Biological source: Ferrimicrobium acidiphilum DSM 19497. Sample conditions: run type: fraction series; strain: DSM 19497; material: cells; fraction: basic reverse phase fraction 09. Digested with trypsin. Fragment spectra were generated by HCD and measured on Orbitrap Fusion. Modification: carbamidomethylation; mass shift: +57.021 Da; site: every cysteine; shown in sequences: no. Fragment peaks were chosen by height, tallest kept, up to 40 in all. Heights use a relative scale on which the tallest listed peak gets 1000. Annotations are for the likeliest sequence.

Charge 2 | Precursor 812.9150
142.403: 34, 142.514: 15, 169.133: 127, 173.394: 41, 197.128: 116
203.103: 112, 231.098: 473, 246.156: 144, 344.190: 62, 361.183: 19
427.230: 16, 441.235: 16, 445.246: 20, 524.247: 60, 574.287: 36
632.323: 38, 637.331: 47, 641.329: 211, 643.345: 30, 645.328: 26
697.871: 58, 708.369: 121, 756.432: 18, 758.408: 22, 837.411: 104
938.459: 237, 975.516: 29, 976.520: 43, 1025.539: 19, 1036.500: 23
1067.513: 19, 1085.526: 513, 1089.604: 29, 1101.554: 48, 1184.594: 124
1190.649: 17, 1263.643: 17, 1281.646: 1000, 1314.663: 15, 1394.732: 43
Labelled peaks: y2 +AR 246.156, y3 +D 361.183, y4 +Y 524.247, y5 +L 637.331, y6 +A 708.369, y7 +E 837.411, y8 +T 938.459, y9 +F 1085.526, y10 +V 1184.594, y11 +P 1281.646, y11²⁺ 641.329, y12 +I 1394.732, y12²⁺ 697.871, b2 +TE 231.098, b4 +IP 441.235, y9-H2O 1067.513, y11-H2O 1263.643, y11-H2O²⁺ 632.323, a2 203.103, PV-CO internal 169.133, PV internal 197.128, PVFT internal 445.246, PVFTE internal 574.287, PVFTEA internal 645.328
ID: TEIPVFTEALYDAR
Confidence: secure, 99%
Molecular formula: C74H113N17O24 | Calculated monoisotopic mass: 1623.8144 Da | Precursor error: +0.6 ppm | Share of listed intensity explained: 89% | Bonds covered: 11 of 13 | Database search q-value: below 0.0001 | Species: Ferrimicrobium acidiphilum